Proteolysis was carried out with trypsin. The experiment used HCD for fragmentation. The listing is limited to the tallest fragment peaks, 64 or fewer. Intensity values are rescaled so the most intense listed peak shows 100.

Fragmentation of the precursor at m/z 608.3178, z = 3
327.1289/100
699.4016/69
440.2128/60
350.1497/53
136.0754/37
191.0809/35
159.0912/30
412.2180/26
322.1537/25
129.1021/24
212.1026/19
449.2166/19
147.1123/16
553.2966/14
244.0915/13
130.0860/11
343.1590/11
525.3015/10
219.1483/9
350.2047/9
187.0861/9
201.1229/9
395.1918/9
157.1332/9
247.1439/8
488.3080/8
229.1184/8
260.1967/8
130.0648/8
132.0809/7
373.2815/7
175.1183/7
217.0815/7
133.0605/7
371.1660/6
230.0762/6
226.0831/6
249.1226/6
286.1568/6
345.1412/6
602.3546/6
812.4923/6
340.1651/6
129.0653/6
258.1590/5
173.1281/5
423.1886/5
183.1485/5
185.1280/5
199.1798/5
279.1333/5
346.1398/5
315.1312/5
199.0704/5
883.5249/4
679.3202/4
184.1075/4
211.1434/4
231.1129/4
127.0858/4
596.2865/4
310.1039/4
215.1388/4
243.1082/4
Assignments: 147.1123: y1 +K; 260.1967: y2 +I; 373.2815: y3 +L; 488.3080: y4 +D; 602.3546: y5 +N; 699.4016: y6 +P; 350.2047: y6(2+); 812.4923: y7 +L; 883.5249: y8 +A; 350.1497: b2 +YW; 449.2166: b3 +V; 596.2865: b4 +F; 129.1021: y1-H2O; 130.0860: y1-NH3; 679.3202: b5-H2O; 322.1537: a2; 315.1312: int DQA; 327.1289: int PND; 343.1590: int NDL; 345.1412: int TDQ; 440.2128: int LPND; 553.2966: int PNDLI; 136.0754: Y immonium; 159.0912: W immonium
First choice: YWVFTDQALPNDLIK (confidence 0.99)
Modifications: none
Calculated mass: 1821.9301 Da
Precursor error: +0.8 ppm
Explained intensity: 63%
Bond coverage: 11 of 14
Measured neutral mass: 1821.932 Da
Residues whose order the peaks leave open: Y1-W2, T5-Q7